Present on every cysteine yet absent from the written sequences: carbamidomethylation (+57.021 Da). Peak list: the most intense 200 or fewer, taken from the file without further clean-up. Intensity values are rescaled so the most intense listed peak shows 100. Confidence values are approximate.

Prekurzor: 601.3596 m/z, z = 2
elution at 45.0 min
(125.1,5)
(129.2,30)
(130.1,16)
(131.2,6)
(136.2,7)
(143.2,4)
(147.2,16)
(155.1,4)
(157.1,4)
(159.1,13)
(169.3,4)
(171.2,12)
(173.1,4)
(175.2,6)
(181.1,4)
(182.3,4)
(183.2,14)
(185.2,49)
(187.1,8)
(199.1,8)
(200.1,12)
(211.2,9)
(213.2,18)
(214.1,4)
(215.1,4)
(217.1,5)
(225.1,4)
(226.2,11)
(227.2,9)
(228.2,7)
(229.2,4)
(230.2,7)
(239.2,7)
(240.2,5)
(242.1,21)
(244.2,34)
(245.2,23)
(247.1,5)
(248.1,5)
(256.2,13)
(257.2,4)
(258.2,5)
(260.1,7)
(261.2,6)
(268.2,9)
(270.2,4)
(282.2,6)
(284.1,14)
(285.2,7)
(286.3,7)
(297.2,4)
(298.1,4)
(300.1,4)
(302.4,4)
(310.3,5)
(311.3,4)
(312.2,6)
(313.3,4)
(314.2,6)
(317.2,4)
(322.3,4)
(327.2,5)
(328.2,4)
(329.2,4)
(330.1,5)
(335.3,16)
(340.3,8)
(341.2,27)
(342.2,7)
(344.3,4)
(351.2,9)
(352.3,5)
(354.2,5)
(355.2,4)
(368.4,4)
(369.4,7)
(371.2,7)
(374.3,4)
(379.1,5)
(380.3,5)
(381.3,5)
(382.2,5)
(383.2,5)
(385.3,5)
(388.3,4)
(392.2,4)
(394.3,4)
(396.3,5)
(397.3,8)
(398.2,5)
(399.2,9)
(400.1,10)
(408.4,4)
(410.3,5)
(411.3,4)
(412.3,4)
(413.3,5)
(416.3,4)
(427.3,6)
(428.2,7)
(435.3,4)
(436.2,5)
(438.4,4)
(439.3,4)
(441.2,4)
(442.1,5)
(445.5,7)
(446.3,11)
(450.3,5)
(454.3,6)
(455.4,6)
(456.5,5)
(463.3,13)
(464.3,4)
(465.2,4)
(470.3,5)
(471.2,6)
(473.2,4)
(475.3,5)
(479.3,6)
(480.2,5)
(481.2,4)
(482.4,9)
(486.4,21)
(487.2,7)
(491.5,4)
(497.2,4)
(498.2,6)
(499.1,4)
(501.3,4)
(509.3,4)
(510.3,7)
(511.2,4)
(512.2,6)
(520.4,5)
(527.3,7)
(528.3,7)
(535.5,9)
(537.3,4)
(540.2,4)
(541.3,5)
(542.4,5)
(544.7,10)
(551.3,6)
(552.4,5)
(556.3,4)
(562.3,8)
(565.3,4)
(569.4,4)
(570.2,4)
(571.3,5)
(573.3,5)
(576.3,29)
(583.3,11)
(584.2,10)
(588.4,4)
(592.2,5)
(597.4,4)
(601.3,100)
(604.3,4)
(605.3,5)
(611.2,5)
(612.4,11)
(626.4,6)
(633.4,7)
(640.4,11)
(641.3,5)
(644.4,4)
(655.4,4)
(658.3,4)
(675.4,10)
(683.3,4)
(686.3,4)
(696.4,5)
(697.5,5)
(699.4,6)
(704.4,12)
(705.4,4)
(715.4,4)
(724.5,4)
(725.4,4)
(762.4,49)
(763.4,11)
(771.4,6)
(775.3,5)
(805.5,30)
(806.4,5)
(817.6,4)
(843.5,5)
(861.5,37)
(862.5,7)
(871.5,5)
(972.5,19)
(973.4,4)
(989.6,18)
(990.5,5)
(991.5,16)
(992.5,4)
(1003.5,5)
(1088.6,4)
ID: VLQVSVLQSTK
Probability: 99%
PTMs: none | Formula: C53H96N14O17 | Theoretical neutral mass: 1200.7078 Da | Cleavages seen: 9 of 10 | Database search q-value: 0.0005 | Protein: 2',5'-phosphodiesterase 12 (PDE12, Q6L8Q7) | Residues: 434-444 | Precursor neutral mass: 1200.705 Da | Peptide ends: one end was not made by the enzyme | Residues whose order the peaks leave open: V1-L2
Identified fragments: y7 762.4, a2 185.2, y8 861.5, y5 576.3, b3 341.2, y9 989.6, b2 213.2, y1 147.2, y3 335.3, y4 463.3, y7 13C 763.4, y6 675.4, b5 527.3, y8 13C 862.5, b5-17 510.3, b6 626.4, y2 248.1, y9 13C 990.5, b5-18 509.3, a4 412.3, y6-17 658.3, y4 13C 464.3

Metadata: Sample origin: Homo sapiens. Sample conditions: run type: fraction series; strain: HCCLM3; material: cultured cells; health: hepatocellular carcinoma; medium: DMEM with 10% fetal bovine serum; extract: whole-cell lysate tryptic peptides, high-pH reversed-phase fractionated; fraction: 6. Digestion was done with trypsin. How were the spectra acquired? On Q Exactive HF, using HCD. Low-resolution MS/MS; allow 0.5 m/z on fragment masses.